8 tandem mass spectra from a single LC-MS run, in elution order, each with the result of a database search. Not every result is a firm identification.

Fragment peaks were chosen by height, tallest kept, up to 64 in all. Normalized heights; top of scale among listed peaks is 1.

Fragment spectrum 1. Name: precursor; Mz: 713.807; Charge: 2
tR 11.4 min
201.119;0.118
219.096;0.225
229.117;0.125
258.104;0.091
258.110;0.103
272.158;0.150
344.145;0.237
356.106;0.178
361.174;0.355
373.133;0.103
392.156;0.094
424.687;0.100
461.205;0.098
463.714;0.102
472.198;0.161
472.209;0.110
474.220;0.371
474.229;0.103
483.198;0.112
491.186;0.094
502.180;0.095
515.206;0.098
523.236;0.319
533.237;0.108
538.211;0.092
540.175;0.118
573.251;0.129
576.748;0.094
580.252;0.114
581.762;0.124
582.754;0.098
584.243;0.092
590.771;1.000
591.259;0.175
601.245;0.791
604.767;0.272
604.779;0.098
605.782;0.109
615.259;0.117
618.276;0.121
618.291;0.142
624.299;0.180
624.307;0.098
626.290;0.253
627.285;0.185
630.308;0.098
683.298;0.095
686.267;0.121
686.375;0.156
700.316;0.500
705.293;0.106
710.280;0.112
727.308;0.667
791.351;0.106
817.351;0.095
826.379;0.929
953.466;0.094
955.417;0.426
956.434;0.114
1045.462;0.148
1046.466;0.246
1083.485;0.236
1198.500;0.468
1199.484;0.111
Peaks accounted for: {"219.096": "y2 +AE", "624.299": "y5 +KNY", "727.308": "y6 +C", "826.379": "y7 +V", "955.417": "y8 +E", "1083.485": "y9 +Q", "1198.500": "y10 +D", "229.117": "b2 +VE", "344.145": "b3 +D", "472.209": "b4 +Q", "601.245": "b5 +E", "700.316": "b6 +V", "1045.462": "b9 +CKN", "523.236": "b9²⁺", "604.767": "b10²⁺ +Y", "710.280": "y6-NH3", "533.237": "y9-H2O²⁺", "683.298": "b6-NH3", "201.119": "a2", "573.251": "a5", "705.293": "precursor-NH3²⁺", "258.110": "int QE", "373.133": "int EDQ", "502.180": "int EDQE"}
Candidate: VEDQEVCKNYAE
Chance of being right: 0.98
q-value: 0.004
Source protein: Albumin (Alb, P07724)
Measured neutral mass: 1425.599 Da

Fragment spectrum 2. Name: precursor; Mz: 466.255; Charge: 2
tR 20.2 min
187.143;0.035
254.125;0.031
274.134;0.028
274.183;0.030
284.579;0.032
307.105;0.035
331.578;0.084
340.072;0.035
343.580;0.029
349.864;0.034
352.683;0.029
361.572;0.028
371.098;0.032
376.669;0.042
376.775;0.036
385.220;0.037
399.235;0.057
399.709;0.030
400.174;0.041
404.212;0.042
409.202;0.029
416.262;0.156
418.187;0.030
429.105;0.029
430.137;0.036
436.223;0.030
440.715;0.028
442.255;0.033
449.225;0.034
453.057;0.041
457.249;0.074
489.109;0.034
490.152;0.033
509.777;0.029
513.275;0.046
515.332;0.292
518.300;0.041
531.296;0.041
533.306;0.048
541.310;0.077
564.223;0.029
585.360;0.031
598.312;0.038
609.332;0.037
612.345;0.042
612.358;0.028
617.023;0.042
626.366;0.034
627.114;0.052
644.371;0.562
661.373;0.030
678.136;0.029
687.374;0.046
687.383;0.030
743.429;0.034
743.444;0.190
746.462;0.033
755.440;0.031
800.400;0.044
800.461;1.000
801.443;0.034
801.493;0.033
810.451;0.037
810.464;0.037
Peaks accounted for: {"416.262": "y3 +RQI", "515.332": "y4 +V", "644.371": "y5 +E", "743.444": "y6 +V", "800.461": "y7 +G", "800.400": "b7", "399.235": "y3-NH3", "626.366": "y5-H2O", "457.249": "precursor-H2O²⁺", "385.220": "int EVR", "513.275": "int EVRQ"}
Candidate: MGVEVRQI
Chance of being right: 0.99
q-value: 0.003
Source protein: Fatty acid synthase (Fasn, P19096)
Measured neutral mass: 930.495 Da

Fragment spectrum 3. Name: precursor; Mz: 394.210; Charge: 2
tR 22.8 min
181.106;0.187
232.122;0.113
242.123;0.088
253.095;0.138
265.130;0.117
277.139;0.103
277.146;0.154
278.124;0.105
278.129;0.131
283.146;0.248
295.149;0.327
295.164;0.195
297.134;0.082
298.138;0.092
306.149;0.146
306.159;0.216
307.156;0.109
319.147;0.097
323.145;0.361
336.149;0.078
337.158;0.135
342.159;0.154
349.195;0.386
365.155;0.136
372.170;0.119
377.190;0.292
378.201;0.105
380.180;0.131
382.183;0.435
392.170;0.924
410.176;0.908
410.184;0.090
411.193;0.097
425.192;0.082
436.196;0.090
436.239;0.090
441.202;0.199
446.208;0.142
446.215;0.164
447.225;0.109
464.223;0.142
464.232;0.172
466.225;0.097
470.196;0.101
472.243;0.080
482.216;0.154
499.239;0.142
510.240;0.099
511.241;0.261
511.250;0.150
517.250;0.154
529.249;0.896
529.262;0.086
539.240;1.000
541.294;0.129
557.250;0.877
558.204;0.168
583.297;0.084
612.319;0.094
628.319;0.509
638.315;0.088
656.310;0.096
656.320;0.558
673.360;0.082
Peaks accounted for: {"673.360": "y6", "323.145": "b4", "410.176": "b5 +S", "557.250": "b6 +F", "656.320": "b7 +V", "392.170": "b5-H2O", "539.240": "b6-H2O", "638.315": "b7-H2O", "295.149": "a4", "382.183": "a5", "529.249": "a6", "628.319": "a7"}
Candidate: GGAHSFVL
Chance of being right: 0.80
Alternatives: other, probability 0.20
Measured neutral mass: 786.405 Da

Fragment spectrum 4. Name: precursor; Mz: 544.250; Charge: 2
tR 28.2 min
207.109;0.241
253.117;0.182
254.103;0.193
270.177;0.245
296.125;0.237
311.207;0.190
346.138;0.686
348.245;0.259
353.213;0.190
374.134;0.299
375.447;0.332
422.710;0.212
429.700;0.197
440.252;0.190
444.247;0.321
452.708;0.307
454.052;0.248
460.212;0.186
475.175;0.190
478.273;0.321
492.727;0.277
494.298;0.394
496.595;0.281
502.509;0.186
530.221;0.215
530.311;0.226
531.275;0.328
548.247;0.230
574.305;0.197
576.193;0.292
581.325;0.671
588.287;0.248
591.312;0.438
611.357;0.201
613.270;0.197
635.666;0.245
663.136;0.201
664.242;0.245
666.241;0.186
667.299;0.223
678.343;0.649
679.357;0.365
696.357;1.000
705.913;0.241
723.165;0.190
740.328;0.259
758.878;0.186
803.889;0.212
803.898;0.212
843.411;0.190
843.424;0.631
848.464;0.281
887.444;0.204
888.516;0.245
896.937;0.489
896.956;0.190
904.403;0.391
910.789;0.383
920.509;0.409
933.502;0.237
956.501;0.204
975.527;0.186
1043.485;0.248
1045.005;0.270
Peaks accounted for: {"253.117": "y2 +SF", "494.298": "y4 +KL", "581.325": "y5 +S", "696.357": "y6 +D", "843.424": "y7 +F", "678.343": "y6-H2O", "374.134": "b3-H2O", "576.193": "b5-H2O", "904.403": "b8-H2O", "452.708": "b8-H2O²⁺", "444.247": "int DSKL"}
Candidate: EDFDSKLSF
Chance of being right: 0.95
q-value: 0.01
Source protein: EF-hand domain-containing protein D2 (Efhd2, Q9D8Y0)
Measured neutral mass: 1086.485 Da

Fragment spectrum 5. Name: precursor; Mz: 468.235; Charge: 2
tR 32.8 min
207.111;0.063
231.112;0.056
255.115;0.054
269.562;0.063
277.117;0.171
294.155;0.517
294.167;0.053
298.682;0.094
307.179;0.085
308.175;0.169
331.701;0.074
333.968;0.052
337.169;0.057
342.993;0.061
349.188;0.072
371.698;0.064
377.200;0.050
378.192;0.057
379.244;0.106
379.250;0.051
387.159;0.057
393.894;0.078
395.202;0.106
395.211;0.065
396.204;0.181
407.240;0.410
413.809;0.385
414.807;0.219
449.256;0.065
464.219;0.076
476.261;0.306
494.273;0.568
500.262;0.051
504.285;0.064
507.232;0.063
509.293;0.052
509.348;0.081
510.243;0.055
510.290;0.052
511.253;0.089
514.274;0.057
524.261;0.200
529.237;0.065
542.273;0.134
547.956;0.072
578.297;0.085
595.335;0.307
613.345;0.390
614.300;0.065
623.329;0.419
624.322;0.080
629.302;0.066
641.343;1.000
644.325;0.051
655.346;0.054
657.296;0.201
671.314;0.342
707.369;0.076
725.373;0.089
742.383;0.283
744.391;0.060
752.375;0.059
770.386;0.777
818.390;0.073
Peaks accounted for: {"529.237": "y4", "294.155": "b3 +VGH", "407.240": "b4 +I", "494.273": "b5 +S", "641.343": "b6 +F", "770.386": "b7 +E", "277.117": "y2-H2O", "818.390": "y7-H2O", "476.261": "b5-H2O", "623.329": "b6-H2O", "752.375": "b7-H2O", "379.244": "a4", "613.345": "a6", "308.175": "int GHI", "395.202": "int GHIS"}
Candidate: VGHISFEF
Chance of being right: 0.90
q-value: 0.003
Source protein: Oxidized purine nucleoside triphosphate hydrolase (Nudt1, P53368)
Measured neutral mass: 934.455 Da

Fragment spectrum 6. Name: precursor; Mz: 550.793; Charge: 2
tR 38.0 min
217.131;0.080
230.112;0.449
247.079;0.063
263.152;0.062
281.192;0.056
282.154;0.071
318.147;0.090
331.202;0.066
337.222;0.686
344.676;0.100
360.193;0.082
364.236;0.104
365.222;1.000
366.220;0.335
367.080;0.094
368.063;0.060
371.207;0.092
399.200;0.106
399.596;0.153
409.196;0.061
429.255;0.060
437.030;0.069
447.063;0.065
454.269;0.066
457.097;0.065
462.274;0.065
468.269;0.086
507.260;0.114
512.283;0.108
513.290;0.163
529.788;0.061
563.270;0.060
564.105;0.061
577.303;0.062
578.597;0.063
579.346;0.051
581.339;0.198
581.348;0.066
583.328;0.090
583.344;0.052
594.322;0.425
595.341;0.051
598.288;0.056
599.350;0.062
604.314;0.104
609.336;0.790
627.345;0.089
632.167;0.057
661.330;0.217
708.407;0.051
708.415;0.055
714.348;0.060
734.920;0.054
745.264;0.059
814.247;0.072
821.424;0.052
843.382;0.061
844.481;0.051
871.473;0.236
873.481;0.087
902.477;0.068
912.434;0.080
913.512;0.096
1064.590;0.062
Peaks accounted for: {"230.112": "y2 +PN", "594.322": "y6", "360.193": "b3 +VYP", "507.260": "b4 +F", "604.314": "b5 +P", "661.330": "b6 +G", "871.473": "b8 +PI", "577.303": "y6-NH3", "821.424": "y8-NH3", "399.200": "int PFPG", "462.274": "int PGPIP", "609.336": "int PFPGPI"}
Candidate: VYPFPGPIPN
Chance of being right: 0.85
Alternatives: other, probability 0.15
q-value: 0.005
Source protein: Beta-casein (CSN2, P02666)
Measured neutral mass: 1099.571 Da

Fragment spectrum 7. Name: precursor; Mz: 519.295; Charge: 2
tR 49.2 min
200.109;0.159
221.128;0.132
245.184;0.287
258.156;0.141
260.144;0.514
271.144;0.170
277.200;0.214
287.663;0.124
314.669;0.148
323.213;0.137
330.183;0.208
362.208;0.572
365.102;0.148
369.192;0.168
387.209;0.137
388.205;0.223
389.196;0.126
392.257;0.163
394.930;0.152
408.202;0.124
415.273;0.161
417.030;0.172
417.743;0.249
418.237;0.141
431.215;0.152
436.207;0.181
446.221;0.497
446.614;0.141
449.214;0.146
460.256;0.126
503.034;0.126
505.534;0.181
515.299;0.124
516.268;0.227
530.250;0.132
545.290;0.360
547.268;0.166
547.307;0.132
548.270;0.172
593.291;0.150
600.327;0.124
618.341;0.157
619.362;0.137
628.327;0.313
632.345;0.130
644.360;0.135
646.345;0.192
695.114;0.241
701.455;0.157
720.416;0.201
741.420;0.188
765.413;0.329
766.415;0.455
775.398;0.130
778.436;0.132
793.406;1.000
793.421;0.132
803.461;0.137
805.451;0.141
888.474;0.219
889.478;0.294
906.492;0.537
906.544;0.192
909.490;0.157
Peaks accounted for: {"245.184": "y2 +LL", "392.257": "y3 +F", "778.436": "y6 +WVT", "906.544": "y7 +K", "260.144": "b2 +MK", "446.221": "b3 +W", "545.290": "b4 +V", "646.345": "b5 +T", "793.406": "b6 +F", "906.492": "b7 +L", "628.327": "b5-H2O", "314.669": "b5-H2O²⁺", "775.398": "b6-H2O", "388.205": "b6-H2O²⁺", "888.474": "b7-H2O", "889.478": "b7-NH3", "618.341": "a5", "765.413": "a6", "362.208": "int TFL", "515.299": "int KWVT"}
Candidate: MKWVTFLL
Chance of being right: 0.98
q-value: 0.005
Source protein: Albumin (Alb, P07724)
Measured neutral mass: 1036.575 Da

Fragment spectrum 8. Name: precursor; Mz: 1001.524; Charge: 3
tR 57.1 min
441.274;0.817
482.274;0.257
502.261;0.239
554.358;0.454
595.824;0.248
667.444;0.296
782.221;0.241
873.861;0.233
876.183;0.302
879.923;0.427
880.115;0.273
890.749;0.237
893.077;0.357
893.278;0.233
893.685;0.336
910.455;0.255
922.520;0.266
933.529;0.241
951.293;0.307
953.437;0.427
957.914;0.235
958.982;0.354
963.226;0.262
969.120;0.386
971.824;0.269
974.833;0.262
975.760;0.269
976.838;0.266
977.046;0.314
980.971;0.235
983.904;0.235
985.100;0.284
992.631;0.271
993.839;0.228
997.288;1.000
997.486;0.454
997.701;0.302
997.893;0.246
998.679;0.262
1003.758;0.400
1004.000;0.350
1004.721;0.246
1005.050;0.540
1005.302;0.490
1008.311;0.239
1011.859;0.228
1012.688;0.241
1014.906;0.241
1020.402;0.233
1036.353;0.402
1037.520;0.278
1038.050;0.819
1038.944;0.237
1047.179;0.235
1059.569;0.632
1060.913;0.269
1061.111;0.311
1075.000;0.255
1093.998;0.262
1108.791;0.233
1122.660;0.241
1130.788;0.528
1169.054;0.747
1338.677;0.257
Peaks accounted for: no ion series assigned
Candidate: unknown
Measured neutral mass: 3001.550 Da

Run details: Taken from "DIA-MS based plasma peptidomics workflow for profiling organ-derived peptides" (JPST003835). Sample source (organism): Mus musculus. Endogenous peptide extraction from mouse plasma (6 µL equivalent) and organs (400 µg equivalent); timsTOF HT LC-MS with DDA and DIA acquisition; some liver DDA runs compare precursor charge ranges 1-5 and 2-5. Sample details: material: plasma; extract: endogenous peptide extract. Measurement was carried out with no protease digestion. Tandem mass spectra were obtained on timsTOF HT.